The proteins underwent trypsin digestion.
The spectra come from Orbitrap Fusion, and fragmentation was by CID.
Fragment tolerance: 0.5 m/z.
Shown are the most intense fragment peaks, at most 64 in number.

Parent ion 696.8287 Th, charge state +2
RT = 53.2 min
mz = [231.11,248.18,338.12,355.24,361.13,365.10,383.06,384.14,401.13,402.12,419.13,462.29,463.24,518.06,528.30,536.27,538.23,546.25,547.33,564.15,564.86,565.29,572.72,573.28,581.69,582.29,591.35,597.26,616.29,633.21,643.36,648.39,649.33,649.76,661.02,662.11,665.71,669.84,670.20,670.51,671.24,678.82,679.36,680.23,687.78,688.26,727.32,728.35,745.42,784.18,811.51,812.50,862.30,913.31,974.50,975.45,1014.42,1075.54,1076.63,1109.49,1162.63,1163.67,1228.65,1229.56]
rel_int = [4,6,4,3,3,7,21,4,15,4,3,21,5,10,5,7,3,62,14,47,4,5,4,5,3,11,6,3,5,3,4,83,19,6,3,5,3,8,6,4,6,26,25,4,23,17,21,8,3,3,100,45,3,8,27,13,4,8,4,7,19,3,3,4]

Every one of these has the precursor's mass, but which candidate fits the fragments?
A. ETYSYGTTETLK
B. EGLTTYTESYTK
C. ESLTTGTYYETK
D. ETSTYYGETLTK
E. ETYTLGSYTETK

(D)
Series b and y, matched ions: 5 for A, 6 for B, 1 for C, 15 for D and 7 for E.

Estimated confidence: confident
Matched peaks: 811.51 y7 | 648.39 y6 | 564.15 b5-H2O | 812.50 y7 13C | 974.50 y8 | 687.78 p-H2O++ | 727.32 b6-H2O | 462.29 y4 | 1162.63 y10 | 649.33 y6 13C | 401.13 b4-H2O | 975.45 y8 13C | 582.29 b5 | 913.31 b8-H2O | 1075.54 y9 | 728.35 b6-H2O 13C | 591.35 y5 | 248.18 y2 | 463.24 y4 13C | 402.12 b4-H2O 13C | 1014.42 b9-H2O | 1076.63 y9 13C | 231.11 b2 | 745.42 b6 | 1228.65 b11-H2O | 419.13 b4 | 361.13 y3 | 1163.67 y10 13C